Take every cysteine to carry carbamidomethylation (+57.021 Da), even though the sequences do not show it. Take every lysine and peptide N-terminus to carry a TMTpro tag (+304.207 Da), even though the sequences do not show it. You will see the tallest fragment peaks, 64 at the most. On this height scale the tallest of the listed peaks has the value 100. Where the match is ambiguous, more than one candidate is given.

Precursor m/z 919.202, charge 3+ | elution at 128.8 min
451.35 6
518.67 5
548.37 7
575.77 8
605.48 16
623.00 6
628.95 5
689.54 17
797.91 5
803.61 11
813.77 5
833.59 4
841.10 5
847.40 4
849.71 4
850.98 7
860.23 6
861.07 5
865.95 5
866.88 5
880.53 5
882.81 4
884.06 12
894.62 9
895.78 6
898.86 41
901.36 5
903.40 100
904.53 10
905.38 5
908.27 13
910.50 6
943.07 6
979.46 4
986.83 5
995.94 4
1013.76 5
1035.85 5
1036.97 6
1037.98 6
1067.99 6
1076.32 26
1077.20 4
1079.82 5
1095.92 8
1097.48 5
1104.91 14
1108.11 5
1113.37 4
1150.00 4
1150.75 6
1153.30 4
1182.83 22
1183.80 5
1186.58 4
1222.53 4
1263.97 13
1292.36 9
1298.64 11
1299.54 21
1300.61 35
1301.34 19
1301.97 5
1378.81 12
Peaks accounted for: [(451.35, "y1 +K"), (548.37, "y2 +P"), (605.48, "y3 +G"), (689.54, "y7²⁺"), (1013.76, "y13²⁺"), (1182.83, "y16²⁺ +PQI"), (1263.97, "b9"), (1378.81, "b10 +D"), (860.23, "b13²⁺ +LNL"), (1076.32, "b14²⁺ +K"), (1104.91, "b15²⁺ +G"), (1153.30, "b16²⁺ +P"), (803.61, "y9²⁺ or b12²⁺")]
Peptide call: SPQISMSDIDLNLKGPK [0.99]
Mods: only the fixed ones | Molecular formula: C103[13C]21H210N24[15N]6O36S | Calculated mass: 2754.5771 Da | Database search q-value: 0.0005 | Taxon: Homo sapiens | Observed mass: 2754.584 Da | Residues whose order the peaks leave open: P2-I4, S5-I9, L11-L13

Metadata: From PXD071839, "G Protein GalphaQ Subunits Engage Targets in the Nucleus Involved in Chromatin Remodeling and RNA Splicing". The sample originates from Homo sapiens. Biotin labeling (500 µM, 1 h), streptavidin pulldown, on-bead trypsin digestion, TMT10plex labeling, high-pH reversed-phase fractionation into 8 fractions; nano-LC C18 on Orbitrap Fusion with multinotch SPS-MS3; Proteome Discoverer 2.4. Conditions of this sample: strain: HEK293A; material: cells; extract: streptavidin pulldown of biotinylated proteins; multiplexed conditions: Galphaq(Q209L)-TurboID, Galphaq(wild type)-TurboID, TurboID-CaaX control. The proteins underwent trypsin digestion. Acquisition details: instrument Orbitrap Fusion, fragmentation CID. Expect fragment mass errors of up to 0.5 m/z.